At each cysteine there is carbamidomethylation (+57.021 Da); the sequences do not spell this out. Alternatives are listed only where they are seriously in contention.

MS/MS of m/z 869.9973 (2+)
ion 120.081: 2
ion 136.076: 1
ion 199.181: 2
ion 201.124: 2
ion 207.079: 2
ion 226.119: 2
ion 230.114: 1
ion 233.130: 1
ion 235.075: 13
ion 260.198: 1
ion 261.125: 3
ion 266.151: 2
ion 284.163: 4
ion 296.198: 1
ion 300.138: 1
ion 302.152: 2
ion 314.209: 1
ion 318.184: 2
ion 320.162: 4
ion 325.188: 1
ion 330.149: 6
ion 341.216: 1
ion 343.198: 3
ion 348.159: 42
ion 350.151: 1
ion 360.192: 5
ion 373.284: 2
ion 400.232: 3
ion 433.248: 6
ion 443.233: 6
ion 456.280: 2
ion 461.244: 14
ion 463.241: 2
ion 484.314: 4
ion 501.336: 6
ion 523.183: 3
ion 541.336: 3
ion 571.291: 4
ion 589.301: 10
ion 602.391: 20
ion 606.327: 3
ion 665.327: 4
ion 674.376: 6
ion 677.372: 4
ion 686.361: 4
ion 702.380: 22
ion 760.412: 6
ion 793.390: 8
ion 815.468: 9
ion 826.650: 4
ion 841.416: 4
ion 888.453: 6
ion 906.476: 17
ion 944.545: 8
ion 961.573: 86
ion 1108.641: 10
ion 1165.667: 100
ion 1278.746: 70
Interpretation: M[+15.9949]SLILGFPYVTQLLK
Est. probability: 99%
PTMs: oxidation on M1
Chemical formula: C83H135N17O21S
Calculated mass: 1737.9739 Da
Bond coverage: 10 of 14
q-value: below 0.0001
Measured neutral mass: 1737.980 Da
Order not fixed by the main ion series: M1-S2, P8-V10, L14-K15
Ions assigned:
260.20 y2
373.28 y3
501.34 y4
602.39 y5
961.57 y8
1108.64 y9
1165.67 y10
1278.75 y11
235.08 b2
348.16 b3
461.24 b4
484.31 y4-NH3
944.55 y8-NH3
284.16 b3-CH4SO
330.15 b3-H2O
443.23 b4-H2O
760.41 b7-H2O
207.08 a2
320.16 a3
433.25 a4
201.12 int. SL
230.11 int. TQ
233.13 int. PY-CO
261.13 int. PY
296.20 int. SLI-H2O
302.15 int. GFP
314.21 int. SLI
318.18 int. LGF
325.19 int. TQL-H2O
343.20 int. TQL
360.19 int. PYV
456.28 int. TQLL
589.30 int. PYVTQ
702.38 int. PYVTQL
120.08 immonium F
136.08 immonium Y

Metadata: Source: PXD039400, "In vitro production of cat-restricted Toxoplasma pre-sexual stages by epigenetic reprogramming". Organisms in this study: Homo sapiens and Toxoplasma gondii RH. Recorded for this sample: strain: RH AP2XII-1 mAID / AP2XI-2 mAID; material: infected human foreskin fibroblast cells; genotype: AP2XII-1 and AP2XI-2 conditional double knockdown (auxin-inducible degron); treatment: indole-3-acetic acid (AP2 depletion); time: 48 h; medium: DMEM with 10% fetal bovine serum. Digestion enzyme: trypsin. The mass spectrometer used for acquisition was Q Exactive HF.